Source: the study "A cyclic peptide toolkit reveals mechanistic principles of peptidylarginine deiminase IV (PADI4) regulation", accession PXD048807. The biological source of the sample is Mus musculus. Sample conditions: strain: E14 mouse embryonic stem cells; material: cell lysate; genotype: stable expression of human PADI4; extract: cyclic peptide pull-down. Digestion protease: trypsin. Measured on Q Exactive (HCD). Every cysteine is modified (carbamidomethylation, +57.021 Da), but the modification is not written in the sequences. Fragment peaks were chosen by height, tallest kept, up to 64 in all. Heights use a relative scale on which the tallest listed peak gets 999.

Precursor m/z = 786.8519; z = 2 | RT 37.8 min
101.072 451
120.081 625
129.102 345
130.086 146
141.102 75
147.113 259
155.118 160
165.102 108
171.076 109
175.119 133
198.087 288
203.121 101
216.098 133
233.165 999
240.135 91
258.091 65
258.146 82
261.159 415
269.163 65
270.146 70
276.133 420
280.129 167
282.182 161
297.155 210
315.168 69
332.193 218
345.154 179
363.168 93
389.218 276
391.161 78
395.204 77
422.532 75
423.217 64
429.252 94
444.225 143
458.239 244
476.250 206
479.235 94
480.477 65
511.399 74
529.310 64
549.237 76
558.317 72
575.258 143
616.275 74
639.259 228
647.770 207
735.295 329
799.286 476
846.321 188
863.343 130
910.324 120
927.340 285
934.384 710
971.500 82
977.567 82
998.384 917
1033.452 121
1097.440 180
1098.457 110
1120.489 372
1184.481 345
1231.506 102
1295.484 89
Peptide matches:
1. LFQSVAQCCM(ox)GQK	99%
Modifications: oxidation on M10
Formula: C64H105N19O21S3
Calculated mass: 1571.6895 Da
Intensity explained: 73%
Bond coverage: 9 of 12
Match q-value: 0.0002
Source protein: CCR4-NOT transcription complex subunit 1 (Cnot1, Q6ZQ08)
Protein's organism: Mus musculus
Precursor neutral mass: 1571.689 Da
Order not fixed by the main ion series: L1-F2, C9-M10, G11-Q12
Fragment ions:
m/z 147.113: y1 +K
m/z 332.193: y3 +GQ
m/z 639.259: y5 +CM(ox)
m/z 799.286: y6 +C
m/z 927.340: y7 +Q
m/z 998.384: y8 +A
m/z 1184.481: y10 +SV
m/z 261.159: b2 +LF
m/z 389.218: b3 +Q
m/z 476.250: b4 +S
m/z 129.102: y1-H2O
m/z 130.086: y1-NH3
m/z 258.146: y2-NH3
m/z 315.168: y3-NH3
m/z 575.258: y5-CH4SO
m/z 735.295: y6-CH4SO
m/z 910.324: y7-NH3
m/z 934.384: y8-CH4SO
m/z 1033.452: y9-CH4SO
m/z 1120.489: y10-CH4SO
m/z 647.770: y11-H2O 2+
m/z 458.239: b4-H2O
m/z 233.165: a2
m/z 198.087: int(QS-H2O)
m/z 216.098: int(QS)
m/z 276.133: int(FQ)
m/z 345.154: int(FQS-H2O)
m/z 363.168: int(FQS)
m/z 101.072: imm Q
m/z 120.081: imm F